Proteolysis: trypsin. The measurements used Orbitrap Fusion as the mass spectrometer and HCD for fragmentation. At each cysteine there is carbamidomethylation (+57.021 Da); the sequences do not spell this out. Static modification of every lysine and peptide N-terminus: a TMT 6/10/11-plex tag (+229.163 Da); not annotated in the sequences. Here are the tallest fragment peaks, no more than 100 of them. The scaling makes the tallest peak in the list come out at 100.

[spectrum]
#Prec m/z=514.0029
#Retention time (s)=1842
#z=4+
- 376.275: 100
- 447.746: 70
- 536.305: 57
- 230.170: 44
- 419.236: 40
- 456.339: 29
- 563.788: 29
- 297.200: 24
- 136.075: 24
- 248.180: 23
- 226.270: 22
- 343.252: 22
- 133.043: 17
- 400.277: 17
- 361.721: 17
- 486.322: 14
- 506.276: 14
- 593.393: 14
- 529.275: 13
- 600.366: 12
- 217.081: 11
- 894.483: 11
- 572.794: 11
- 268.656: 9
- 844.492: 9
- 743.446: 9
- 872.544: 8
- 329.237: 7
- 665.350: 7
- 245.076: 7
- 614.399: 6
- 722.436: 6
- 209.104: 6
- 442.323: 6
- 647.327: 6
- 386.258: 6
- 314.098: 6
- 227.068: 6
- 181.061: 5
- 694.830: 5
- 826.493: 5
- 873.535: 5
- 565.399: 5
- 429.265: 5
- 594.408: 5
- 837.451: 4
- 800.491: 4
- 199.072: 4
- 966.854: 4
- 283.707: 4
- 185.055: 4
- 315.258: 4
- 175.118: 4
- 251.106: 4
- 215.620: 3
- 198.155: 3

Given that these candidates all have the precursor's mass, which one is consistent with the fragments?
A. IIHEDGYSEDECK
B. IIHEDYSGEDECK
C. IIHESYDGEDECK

A, i.e. IIHEDGYSEDECK. b and y ion matches: 17 for A, 14 for B and 12 for C.

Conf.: 99%
Identified fragments:
ion	m/z
imm. C(cam)	133.043
imm. Y	136.075
internal SE-18	199.072
internal SE	217.081
internal ED-18	227.068
cleaved tag	230.170
internal ED	245.076
y2^2	268.656
b3^2	297.200
a1	315.258
b1	343.252
b4^2	361.721
y1	376.275
b5^2	419.236
b6^2	447.746
b2	456.339
b7^2	529.275
y2	536.305
b8-18^2	563.788
a3	565.399
b8^2	572.794
b3	593.393
y3-18	647.327
y3	665.350
b10^2	694.830
b4	722.436
b5	837.451
b6	894.483